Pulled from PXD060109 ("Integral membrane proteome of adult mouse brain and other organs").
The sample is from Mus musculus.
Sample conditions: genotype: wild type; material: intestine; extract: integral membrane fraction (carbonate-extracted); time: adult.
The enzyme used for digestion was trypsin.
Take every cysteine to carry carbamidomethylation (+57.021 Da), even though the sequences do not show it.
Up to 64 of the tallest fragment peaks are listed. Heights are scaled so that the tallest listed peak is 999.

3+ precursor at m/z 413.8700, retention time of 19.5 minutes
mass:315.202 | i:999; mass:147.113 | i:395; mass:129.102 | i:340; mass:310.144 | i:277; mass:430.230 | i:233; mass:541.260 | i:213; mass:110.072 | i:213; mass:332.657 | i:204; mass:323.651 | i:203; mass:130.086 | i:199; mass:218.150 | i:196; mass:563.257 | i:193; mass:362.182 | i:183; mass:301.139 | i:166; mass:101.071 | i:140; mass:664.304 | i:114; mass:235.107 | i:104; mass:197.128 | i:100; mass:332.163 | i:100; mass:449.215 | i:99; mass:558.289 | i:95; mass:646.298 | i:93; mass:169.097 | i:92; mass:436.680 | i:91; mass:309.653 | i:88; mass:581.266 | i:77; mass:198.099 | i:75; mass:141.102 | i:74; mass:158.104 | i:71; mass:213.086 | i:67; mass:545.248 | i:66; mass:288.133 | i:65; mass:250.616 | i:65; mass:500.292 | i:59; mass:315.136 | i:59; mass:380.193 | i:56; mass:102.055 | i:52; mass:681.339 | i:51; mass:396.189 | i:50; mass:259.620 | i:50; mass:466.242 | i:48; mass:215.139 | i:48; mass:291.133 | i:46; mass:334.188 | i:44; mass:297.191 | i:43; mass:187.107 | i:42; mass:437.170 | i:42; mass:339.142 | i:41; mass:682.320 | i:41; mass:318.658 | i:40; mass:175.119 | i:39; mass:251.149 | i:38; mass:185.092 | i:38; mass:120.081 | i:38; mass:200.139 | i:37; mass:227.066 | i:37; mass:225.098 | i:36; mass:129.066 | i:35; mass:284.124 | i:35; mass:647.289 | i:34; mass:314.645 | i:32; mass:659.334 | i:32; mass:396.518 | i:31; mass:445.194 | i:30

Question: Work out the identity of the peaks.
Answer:
m/z 147.11: y1
m/z 218.15: y2
m/z 315.20: y3
m/z 158.10: y3++
m/z 430.23: y4
m/z 558.29: y5
m/z 659.33: y6
m/z 380.19: b3
m/z 581.27: b5
m/z 682.32: b6
m/z 129.10: y1-H2O
m/z 130.09: y1-NH3
m/z 200.14: y2-H2O
m/z 297.19: y3-H2O
m/z 541.26: y5-NH3
m/z 362.18: b3-H2O
m/z 449.22: b4-H2O
m/z 563.26: b5-H2O
m/z 664.30: b6-H2O
m/z 332.66: b6-H2O++
m/z 102.06: a1
m/z 215.14: a2
m/z 141.10: internal-PA-CO
m/z 169.10: internal-PA
m/z 185.09: internal-DP-CO
m/z 213.09: internal-DP
m/z 225.10: internal-HS
m/z 251.15: internal-LH
m/z 284.12: internal-DPA
m/z 339.14: internal-HSN
m/z 101.07: imm. Q
m/z 110.07: imm. H

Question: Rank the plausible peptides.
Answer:
  ELHSNTQDPAK: 0.99

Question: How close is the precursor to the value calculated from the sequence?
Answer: Calculated m/z: 413.8703; error: -0.8 ppm.

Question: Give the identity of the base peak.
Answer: m/z 315.202 represents y3, namely the last 3 residues (PAK), charge 1+.